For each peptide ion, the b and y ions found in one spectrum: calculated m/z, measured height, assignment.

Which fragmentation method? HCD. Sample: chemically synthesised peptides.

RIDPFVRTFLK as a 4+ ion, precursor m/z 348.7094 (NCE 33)
(147.113,39) y1
(204.136,2) y3++
(260.197,7) y2
(270.192,59) b2
(336.539,3) y8+++
(382.245,22) y6++
(385.219,100) b3
(455.779,20) y7++
(482.272,28) b4
(504.305,36) y8++
(508.313,3) y4
(623.359,16) b10++
(664.414,8) y5
(763.482,10) y6
(910.551,14) y7

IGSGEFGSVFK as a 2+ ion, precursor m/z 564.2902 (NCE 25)
(147.113,8) y1
(171.113,44) b2
(258.145,13) b3
(294.181,13) y2
(315.166,2) b4
(342.689,1) y6++
(393.250,4) y3
(407.211,1) y7++
(435.721,1) y8++
(444.209,6) b5
(479.237,15) y9++
(480.282,4) y4
(507.748,5) y10++
(537.303,23) y5
(591.277,3) b6
(648.299,1) b7
(684.372,41) y6
(735.331,1) b8
(813.414,12) y7
(834.399,2) b9
(870.436,28) y8
(957.468,59) y9
(981.468,2) b10
(1014.489,100) y10

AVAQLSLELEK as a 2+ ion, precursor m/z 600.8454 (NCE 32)
(147.113,11) y1
(171.113,100) b2
(242.150,23) b3
(276.155,14) y2
(316.187,1) y5++
(359.703,2) y6++
(370.208,11) b4
(389.239,25) y3
(416.245,1) y7++
(480.274,2) y8++
(483.293,4) b5
(515.793,2) y9++
(518.282,22) y4
(570.325,4) b6
(631.366,18) y5
(718.398,79) y6
(812.451,1) b8
(831.482,86) y7
(959.541,20) y8
(1030.578,65) y9
(1129.646,1) y10

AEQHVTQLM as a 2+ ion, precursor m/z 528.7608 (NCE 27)
(150.058,73) y1
(201.087,13) b2
(263.142,31) y2
(329.146,10) b3
(397.693,21) b7++
(454.235,13) b8++
(466.204,6) b4
(565.273,29) b5
(666.321,19) b6
(728.376,8) y6
(794.379,100) b7
(856.435,5) y7
(907.463,52) b8

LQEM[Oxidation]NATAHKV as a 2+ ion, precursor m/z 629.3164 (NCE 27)
(242.150,100) b2
(246.181,42) y2
(371.193,18) b3
(383.240,29) y3
(444.224,2) y8++
(454.277,16) y4
(506.729,2) b9++
(508.745,33) y9++
(518.228,6) b4
(555.325,22) y5
(570.777,43) b10++
(572.774,45) y10++
(626.362,12) y6
(632.271,3) b5
(703.308,7) b6
(740.405,18) y7
(804.356,4) b7
(875.393,4) b8
(887.440,22) y8
(1012.452,17) b9
(1016.483,98) y9
(1144.542,3) y10

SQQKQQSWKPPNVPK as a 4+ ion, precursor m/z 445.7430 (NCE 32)
(147.113,13) y1
(216.098,30) b2
(236.629,1) b4++
(244.166,56) y2
(300.659,2) b5++
(326.195,33) y6++
(343.234,5) y3
(344.156,4) b3
(364.688,1) b6++
(390.242,9) y7++
(457.277,3) y4
(472.251,2) b4
(479.605,6) y12+++
(483.282,3) y8++
(522.291,2) y13+++
(526.798,11) y9++
(554.330,20) y5
(590.827,4) y10++
(600.310,5) b5
(651.382,100) y6
(654.857,5) y11++
(718.904,2) y12++
(728.369,1) b6
(779.477,10) y7
(965.557,2) y8
(1001.480,1) b8
(1052.589,2) y9

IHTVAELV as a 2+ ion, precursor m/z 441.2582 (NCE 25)
(118.086,56) y1
(231.170,23) y2
(251.150,8) b2
(326.177,5) b6++
(352.198,5) b3
(451.266,5) b4
(522.303,16) b5
(651.346,100) b6
(764.430,41) b7

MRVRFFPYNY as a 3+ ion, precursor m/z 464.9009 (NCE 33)
(182.081,17) y1
(272.163,6) b4++
(296.124,2) y2
(345.697,6) b5++
(419.231,100) b6++
(467.758,14) b7++
(549.289,19) b8++
(606.311,27) b9++

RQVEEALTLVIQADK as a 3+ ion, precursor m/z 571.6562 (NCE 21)
(147.113,12) y1
(333.177,13) y3
(357.182,28) b6++
(393.740,8) y7++
(413.725,21) b7++
(444.263,18) y8++
(461.235,18) y4
(464.248,49) b8++
(500.806,7) y9++
(520.790,18) b9++
(570.325,36) b10++
(574.320,73) y5
(626.867,7) b11++
(642.321,15) b5
(673.388,100) y6
(713.358,61) b6
(786.472,50) y7
(826.442,45) b7
(887.520,51) y8
(927.489,37) b8
(1040.573,13) b9

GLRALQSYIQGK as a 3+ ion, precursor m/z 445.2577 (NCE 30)
(147.113,6) y1
(164.111,2) b3++
(171.113,2) b2
(199.629,1) b4++
(204.134,39) y2
(223.142,2) y4++
(256.171,11) b5++
(304.674,2) y5++
(320.200,2) b6++
(327.214,16) b3
(332.193,50) y3
(348.190,1) y6++
(363.716,2) b7++
(398.251,26) b4
(445.277,100) y4
(511.335,54) b5
(582.330,8) y10++
(608.340,36) y5
(639.394,28) b6
(695.372,75) y6
(726.426,21) b7
(823.431,2) y7
(889.489,8) b8

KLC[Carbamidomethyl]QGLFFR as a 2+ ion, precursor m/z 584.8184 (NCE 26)
(175.119,10) y1
(242.186,17) b2
(322.187,6) y2
(402.217,7) b3
(464.229,14) y7++
(469.256,9) y3
(520.771,6) y8++
(530.276,3) b4
(582.340,4) y4
(639.361,31) y5
(700.381,4) b6
(767.420,30) y6
(847.449,7) b7
(927.451,100) y7
(994.518,6) b8
(1040.535,67) y8

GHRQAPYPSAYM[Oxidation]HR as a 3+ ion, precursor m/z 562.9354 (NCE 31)
(175.119,16) y1
(195.088,5) b2
(240.127,3) b4++
(275.646,32) b5++
(311.642,3) y4++
(312.178,5) y2
(324.172,92) b6++
(347.160,7) y5++
(351.189,4) b3
(390.677,7) y6++
(405.704,62) b7++
(439.203,93) y7++
(454.230,13) b8++
(459.213,8) y3
(479.247,3) b4
(497.746,6) b9++
(533.265,7) b10++
(550.284,47) b5
(569.261,3) y9++
(622.277,22) y4
(647.337,7) b6
(693.314,26) y5
(746.859,5) y12++
(780.346,46) y6
(810.401,93) b7
(877.398,100) y7
(994.485,4) b9
(1040.462,5) y8

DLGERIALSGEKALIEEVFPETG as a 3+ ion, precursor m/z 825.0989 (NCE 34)
(177.087,30) y2
(229.118,5) b2
(286.140,1) b3
(286.145,1) b5++
(306.130,4) y3
(403.182,100) y4
(550.251,16) y5
(571.283,5) b5
(635.344,3) b12++
(670.862,18) b13++
(684.367,9) b6
(727.404,16) b14++
(755.405,15) b7
(783.946,5) b15++
(848.467,9) b16++
(868.489,26) b8
(912.989,15) b17++
(955.521,12) b9
(962.523,11) b18++
(1012.542,5) b10
(1036.057,7) b19++
(1141.585,20) b11
(1149.105,2) b21++
(1269.680,5) b12
(1340.717,3) b13
(1453.801,1) b14

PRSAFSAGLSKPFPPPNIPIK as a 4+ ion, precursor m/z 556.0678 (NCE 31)
(147.113,16) y1
(206.619,2) b4++
(254.161,3) b2
(260.197,3) y2
(280.153,4) b5++
(323.669,16) b6++
(341.218,2) y6++
(357.250,39) y3
(359.188,8) b7++
(387.698,7) b8++
(389.745,10) y7++
(412.230,18) b4
(438.271,35) y8++
(444.240,5) b9++
(470.334,3) y4
(481.930,2) b14+++
(511.805,2) y9++
(514.281,2) b15+++
(551.804,9) b11++
(559.299,30) b5
(584.377,5) y5
(600.330,10) b12++
(622.340,2) b18+++
(624.379,6) y11++
(646.331,29) b6
(667.895,9) y12++
(673.864,100) b13++
(681.429,60) y6
(717.368,18) b7
(722.391,4) b14++
(724.437,4) y13++
(752.948,31) y14++
(774.389,17) b8
(778.482,56) y7
(788.466,10) y15++
(831.983,5) y16++
(875.535,21) y8
(887.473,8) b9
(974.505,6) b10
(1022.603,3) y9
(1119.656,18) y10